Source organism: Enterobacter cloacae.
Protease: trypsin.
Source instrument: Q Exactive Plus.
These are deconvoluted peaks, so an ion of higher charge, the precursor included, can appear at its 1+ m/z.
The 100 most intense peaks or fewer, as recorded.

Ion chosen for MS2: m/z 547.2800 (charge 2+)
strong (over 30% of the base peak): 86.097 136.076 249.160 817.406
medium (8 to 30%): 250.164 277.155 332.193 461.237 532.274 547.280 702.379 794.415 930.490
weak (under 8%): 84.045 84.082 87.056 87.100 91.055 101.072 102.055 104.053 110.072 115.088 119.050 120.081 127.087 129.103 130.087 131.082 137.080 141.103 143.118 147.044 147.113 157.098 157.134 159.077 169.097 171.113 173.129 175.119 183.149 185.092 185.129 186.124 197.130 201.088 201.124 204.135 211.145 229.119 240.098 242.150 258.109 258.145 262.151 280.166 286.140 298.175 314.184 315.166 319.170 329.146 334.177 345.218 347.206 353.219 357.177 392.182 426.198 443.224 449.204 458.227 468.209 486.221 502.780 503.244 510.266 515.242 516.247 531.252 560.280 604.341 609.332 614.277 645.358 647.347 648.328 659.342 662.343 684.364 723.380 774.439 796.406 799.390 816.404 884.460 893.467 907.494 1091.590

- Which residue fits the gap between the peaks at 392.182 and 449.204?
  The gap is 57.022, which matches glycine (G), residue mass 57.021.

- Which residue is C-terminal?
  K, that is, lysine.

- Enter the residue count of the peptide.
  A total of 10 residues.

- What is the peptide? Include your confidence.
  YLDGLAEQGK
Conf.: high, 99%

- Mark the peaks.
  Imm-E-H2O (84.045) | Imm-K-NH3 (84.082) | Imm-L/I (86.097) | Imm-L/I isotope (87.100) | Imm-Q (101.072) | Imm-E (102.055) | y1-H2O+ (129.103) | y1-NH3+ (130.087) | Imm-Y (136.076) | Imm-Y isotope (137.080) | internal GL-CO (143.118) | y1+ (147.113) | internal LA-CO (157.134) | internal GL (171.113) | internal LA (185.129) | y2-H2O+ (186.124) | internal AE (201.088) | internal LD-CO (201.124) | y2+ (204.135) | internal LD (229.119) | internal EQ-H2O (240.098) | internal GLA (242.150) | a2+ (249.160) | a2+ isotope (250.164) | internal EQ (258.109) | b2+ (277.155) | internal LDG (286.140) | y3-H2O+ (314.184) | y3-NH3+ (315.166) | internal AEQ (329.146) | y3+ (332.193) | internal DGLA (357.177) | b3+ (392.182) | y4-H2O+ (443.224) | b4+ (449.204) | y4+ (461.237) | y5-NH3+ (515.242) | y5+ (532.274) | precursor++ (547.280) | y6+ (645.358) | y7-H2O+ (684.364) | y7+ (702.379) | y8-H2O+ (799.390) | y8+ (817.406) | y9+ (930.490)